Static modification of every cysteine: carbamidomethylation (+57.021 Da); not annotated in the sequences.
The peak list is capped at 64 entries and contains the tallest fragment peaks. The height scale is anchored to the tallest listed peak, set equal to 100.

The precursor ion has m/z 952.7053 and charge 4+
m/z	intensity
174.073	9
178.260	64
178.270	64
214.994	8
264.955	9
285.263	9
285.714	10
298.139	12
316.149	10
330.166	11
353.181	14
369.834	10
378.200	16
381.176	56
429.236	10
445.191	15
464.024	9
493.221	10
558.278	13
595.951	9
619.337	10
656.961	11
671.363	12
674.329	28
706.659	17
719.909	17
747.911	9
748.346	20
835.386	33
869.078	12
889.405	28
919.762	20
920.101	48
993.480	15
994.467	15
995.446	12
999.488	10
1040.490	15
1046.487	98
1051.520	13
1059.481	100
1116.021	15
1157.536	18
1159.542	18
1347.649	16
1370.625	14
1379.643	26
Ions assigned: {"298.14": "internal-LDS-H2O", "316.15": "internal-LDS", "330.17": "internal-SLE", "378.20": "y4", "381.18": "internal-EPPG", "429.24": "b4", "445.19": "internal-DSLE", "493.22": "y5", "671.36": "b6", "674.33": "y13(2+)", "706.66": "y20(3+)", "748.35": "y8", "889.41": "y17(2+)", "919.76": "y27(3+)", "920.10": "y27(3+) M+1", "1046.49": "y31(3+)", "1051.52": "b10", "1059.48": "y20(2+)", "1116.02": "y21(2+)", "1159.54": "y22(2+)", "1347.65": "y13", "1370.63": "y27-NH3(2+)"}
Possible peptides:
#1 LLDSLEPPGEPGPSTSIPENDTVDGREEKPASDSSGK (confidence 90%)
Bonds covered: 11 of 36; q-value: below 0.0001; Protein: Trafficking from ER to golgi regulator (TFG, A0A2I3M8B5); Protein positions: 119-155; Measured neutral mass: 3806.792 Da

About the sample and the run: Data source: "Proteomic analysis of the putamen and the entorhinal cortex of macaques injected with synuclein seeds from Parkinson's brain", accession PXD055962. The sample: organism: Papio (baboon). The proteins had been digested by trypsin. Spectra were acquired by HCD fragmentation; the instrument was Orbitrap Fusion Lumos.